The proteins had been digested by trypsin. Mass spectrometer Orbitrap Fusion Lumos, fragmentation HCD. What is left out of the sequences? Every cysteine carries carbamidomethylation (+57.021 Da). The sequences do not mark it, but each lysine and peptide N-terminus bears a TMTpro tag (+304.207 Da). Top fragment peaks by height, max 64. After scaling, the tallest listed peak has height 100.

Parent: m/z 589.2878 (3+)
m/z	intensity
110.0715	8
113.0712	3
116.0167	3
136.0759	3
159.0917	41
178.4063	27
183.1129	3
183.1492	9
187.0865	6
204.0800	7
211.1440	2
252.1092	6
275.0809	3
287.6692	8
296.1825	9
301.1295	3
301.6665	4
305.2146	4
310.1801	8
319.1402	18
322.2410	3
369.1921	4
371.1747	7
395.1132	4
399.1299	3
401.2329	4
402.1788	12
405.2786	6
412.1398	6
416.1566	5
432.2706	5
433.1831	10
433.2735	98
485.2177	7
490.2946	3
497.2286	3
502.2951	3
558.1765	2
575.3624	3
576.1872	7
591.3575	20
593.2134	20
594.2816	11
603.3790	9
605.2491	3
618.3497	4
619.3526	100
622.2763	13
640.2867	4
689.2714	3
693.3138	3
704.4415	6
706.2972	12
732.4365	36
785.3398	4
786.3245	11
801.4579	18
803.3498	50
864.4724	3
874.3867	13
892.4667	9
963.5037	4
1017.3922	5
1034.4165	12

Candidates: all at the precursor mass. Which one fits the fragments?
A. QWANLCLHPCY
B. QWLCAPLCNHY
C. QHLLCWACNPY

B. Per candidate, the matched b and y ions number 2 for A, 13 for B and 1 for C.

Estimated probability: 99%
Peak assignments: 319.1402 y2, 433.1831 y3, 593.2134 y4, 706.2972 y5, 803.3498 y6, 402.1788 y6 2+, 874.3867 y7, 1034.4165 y8, 433.2735 b1, 619.3526 b2, 732.4365 b3, 892.4667 b4, 963.5037 b5, 301.1295 y2-H2O, 416.1566 y3-NH3, 576.1872 y4-NH3, 689.2714 y5-NH3, 786.3245 y6-NH3, 1017.3922 y8-NH3, 405.2786 a1, 591.3575 a2, 704.4415 a3, 864.4724 a4, 183.1492 internal PL-CO, 211.1440 internal PL, 252.1092 internal NH, 275.0809 internal CN, 371.1747 internal PLC, 412.1398 internal CNH, 485.2177 internal PLCN, 622.2763 internal PLCNH, 110.0715 Imm-H, 136.0759 Imm-Y, 159.0917 Imm-W, 305.2146 whole tag